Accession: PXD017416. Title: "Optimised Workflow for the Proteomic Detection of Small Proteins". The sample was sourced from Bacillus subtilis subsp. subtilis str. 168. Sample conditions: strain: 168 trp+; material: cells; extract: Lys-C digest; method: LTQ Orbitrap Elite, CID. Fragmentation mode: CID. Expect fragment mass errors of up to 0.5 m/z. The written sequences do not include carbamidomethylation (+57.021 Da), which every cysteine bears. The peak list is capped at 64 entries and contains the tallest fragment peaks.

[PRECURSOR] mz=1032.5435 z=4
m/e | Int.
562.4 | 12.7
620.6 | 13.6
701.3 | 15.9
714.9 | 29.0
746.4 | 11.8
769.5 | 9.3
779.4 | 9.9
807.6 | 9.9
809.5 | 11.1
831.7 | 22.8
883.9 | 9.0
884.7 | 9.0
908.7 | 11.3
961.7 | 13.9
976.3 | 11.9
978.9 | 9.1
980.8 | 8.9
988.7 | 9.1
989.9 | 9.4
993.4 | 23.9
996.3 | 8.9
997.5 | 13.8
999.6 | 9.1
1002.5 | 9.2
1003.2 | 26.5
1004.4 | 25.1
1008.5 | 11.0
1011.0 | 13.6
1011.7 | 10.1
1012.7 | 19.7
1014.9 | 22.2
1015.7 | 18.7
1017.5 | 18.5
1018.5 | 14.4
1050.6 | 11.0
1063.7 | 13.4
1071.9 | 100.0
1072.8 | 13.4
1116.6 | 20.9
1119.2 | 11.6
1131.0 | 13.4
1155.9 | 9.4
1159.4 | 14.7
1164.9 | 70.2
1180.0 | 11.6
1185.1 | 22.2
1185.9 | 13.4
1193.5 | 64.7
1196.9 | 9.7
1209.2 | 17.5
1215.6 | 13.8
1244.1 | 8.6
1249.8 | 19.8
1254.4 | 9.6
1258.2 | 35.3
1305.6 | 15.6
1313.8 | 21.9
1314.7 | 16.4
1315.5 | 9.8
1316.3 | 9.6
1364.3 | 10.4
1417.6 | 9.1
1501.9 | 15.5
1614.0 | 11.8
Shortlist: {"VIGIDLGTTNSCVAVLEGGEPK[Carbamyl]VIANAEGNRTTPSVVAFK": 0.30}
Observed mass: 4126.145 Da
Interpreted peaks:
1071.9,y20 2+
714.9,y20 3+
1164.9,y22 2+
1193.5,y23 2+
769.5,b8
1614.0,b16
993.4,b20 2+